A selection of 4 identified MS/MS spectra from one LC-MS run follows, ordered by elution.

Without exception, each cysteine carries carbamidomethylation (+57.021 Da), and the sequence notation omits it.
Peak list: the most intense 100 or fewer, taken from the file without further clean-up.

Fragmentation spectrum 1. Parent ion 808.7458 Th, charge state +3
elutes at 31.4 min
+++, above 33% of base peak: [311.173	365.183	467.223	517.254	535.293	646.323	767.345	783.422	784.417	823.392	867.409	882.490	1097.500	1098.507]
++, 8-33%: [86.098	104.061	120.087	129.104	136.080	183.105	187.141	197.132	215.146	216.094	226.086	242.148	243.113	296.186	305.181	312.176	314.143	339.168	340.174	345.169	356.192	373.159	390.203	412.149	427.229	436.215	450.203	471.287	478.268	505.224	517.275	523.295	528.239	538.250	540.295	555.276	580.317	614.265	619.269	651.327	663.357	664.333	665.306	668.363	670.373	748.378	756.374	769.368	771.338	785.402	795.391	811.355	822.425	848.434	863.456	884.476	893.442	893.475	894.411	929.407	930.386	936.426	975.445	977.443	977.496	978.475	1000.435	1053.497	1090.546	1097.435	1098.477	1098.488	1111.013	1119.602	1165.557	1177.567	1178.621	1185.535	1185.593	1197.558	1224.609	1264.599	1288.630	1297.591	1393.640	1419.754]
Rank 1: [-17.0265]-QNIQLNQALIQSLENAQGLM[+15.9949]AK
Assignment confidence: 99%
Next best: none found
Modified residues: cyclisation to pyroglutamate on the N-terminus and oxidation on M20
Chemical formula: C103H174N30O35S
Precursor mass error: -13.3 ppm
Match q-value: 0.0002
Peaks accounted for: 365.183 -> y3; 478.268 -> y4; 535.293 -> y5; 663.357 -> y6; 848.434 -> y8; 1090.546 -> y10; 1177.567 -> y11; 226.086 -> b2; 339.168 -> b3; 467.223 -> b4; 580.317 -> b5; 822.425 -> b7; 893.442 -> b8; 1119.602 -> b10; 646.323 -> y6-17; 1288.630 -> y12-17; 450.203 -> b4-17; 311.173 -> a3; 356.192 -> NIQ internal; 427.229 -> LNQA internal; 86.098 -> immonium L/I; 312.176 -> a3 isotope

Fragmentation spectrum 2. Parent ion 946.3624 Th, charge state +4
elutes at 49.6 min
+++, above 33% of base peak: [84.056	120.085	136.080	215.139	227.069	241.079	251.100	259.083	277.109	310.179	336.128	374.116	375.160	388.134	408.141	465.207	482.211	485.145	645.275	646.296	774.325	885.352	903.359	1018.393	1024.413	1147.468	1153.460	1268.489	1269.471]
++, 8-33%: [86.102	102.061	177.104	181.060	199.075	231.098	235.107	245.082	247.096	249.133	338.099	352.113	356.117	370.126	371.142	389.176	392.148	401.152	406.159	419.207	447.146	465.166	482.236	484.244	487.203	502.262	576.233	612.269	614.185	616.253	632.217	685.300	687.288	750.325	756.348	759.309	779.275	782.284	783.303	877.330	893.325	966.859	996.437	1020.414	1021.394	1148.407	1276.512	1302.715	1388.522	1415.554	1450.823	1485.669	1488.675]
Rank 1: MKDYEDELEDFEEEELEGFEEEDEEYGDYK
Assignment confidence: 90%
Next best: none found
Modified residues: none
Chemical formula: C163H224N32O70S
Precursor mass error: -12.4 ppm
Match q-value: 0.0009
Peaks accounted for: 645.275 -> y5; 774.325 -> y6; 903.359 -> y7; 1018.393 -> y8; 1024.413 -> b8; 1153.460 -> b9; 1268.489 -> b10; 1415.554 -> b11; 885.352 -> y7-18; 893.325 -> b7-18; 374.116 -> EDE internal; 388.134 -> EEE internal; 406.159 -> FEE internal; 487.203 -> EDEL internal

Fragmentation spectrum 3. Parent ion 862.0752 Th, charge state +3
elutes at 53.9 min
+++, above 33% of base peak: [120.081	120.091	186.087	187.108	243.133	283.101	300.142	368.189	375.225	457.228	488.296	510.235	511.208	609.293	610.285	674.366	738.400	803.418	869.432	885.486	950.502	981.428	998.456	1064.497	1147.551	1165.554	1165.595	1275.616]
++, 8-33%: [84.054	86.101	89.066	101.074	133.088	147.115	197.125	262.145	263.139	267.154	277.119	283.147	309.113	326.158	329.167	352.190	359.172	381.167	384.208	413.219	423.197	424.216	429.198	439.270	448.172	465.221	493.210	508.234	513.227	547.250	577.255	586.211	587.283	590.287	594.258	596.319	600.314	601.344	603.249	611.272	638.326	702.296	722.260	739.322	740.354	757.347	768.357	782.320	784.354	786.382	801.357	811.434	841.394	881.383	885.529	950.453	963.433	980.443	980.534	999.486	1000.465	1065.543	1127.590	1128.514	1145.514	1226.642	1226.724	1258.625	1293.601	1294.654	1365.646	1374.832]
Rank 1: QGNLNVELEFFQTNFEGEIIDK
Assignment confidence: 90%
Next best: none found
Modified residues: none
Chemical formula: C116H174N28O39
Precursor mass error: -17.6 ppm
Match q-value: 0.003
Peaks accounted for: 147.115 -> y1; 262.145 -> y2; 375.225 -> y3; 674.366 -> y6; 803.418 -> y7; 950.502 -> y8; 1165.554 -> y10; 186.087 -> b2; 413.219 -> b4; 600.314 -> y5-17; 786.382 -> y7-17; 1147.551 -> y10-18; 1275.616 -> y11-18; 638.326 -> y11-18^2+; 283.101 -> b3-17; 510.235 -> b5-17; 609.293 -> b6-17; 429.198 -> EGEI internal; 120.081 -> immonium F

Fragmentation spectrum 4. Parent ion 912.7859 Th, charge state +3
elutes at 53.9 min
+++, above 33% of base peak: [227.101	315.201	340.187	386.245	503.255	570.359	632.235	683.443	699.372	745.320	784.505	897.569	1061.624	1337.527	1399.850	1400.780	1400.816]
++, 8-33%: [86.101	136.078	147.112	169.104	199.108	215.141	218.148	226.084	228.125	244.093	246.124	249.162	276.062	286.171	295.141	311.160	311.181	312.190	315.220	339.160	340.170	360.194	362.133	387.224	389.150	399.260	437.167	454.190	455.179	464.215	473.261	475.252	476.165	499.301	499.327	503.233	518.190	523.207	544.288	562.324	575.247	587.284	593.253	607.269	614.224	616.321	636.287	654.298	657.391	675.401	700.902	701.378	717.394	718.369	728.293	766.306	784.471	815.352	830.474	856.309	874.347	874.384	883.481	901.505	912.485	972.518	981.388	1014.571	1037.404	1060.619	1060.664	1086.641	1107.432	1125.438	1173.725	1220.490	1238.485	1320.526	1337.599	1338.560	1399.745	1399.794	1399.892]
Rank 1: ENIDCIEYSNVPEIYITLALAPAK
Assignment confidence: 99%
Next best: none found
Modified residues: only the fixed ones
Chemical formula: C123H194N28O40S
Precursor mass error: -13.5 ppm
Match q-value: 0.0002
Peaks accounted for: 147.112 -> y1; 218.148 -> y2; 315.201 -> y3; 386.245 -> y4; 499.327 -> y5; 570.359 -> y6; 683.443 -> y7; 784.505 -> y8; 897.569 -> y9; 1060.619 -> y10; 1173.725 -> y11; 1399.794 -> y13; 244.093 -> b2; 632.235 -> b5; 745.320 -> b6; 874.347 -> b7; 1037.404 -> b8; 1238.485 -> b10; 226.084 -> b2-18; 339.160 -> b3-18; 454.190 -> b4-18; 455.179 -> b4-17; 614.224 -> b5-18; 728.293 -> b6-17; 1107.432 -> b9-17; 1220.490 -> b10-18; 1320.526 -> b11-17; 340.187 -> PEI internal; 389.150 -> IDC internal; 399.260 -> ITLA internal; 464.215 -> YSNV internal; 518.190 -> DCIE internal; 136.078 -> immonium Y

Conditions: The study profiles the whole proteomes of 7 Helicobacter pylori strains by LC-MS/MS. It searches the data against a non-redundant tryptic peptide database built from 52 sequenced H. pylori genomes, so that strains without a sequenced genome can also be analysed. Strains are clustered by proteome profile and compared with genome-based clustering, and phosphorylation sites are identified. Sample conditions: organism: Helicobacter pylori. The proteins had been digested by trypsin.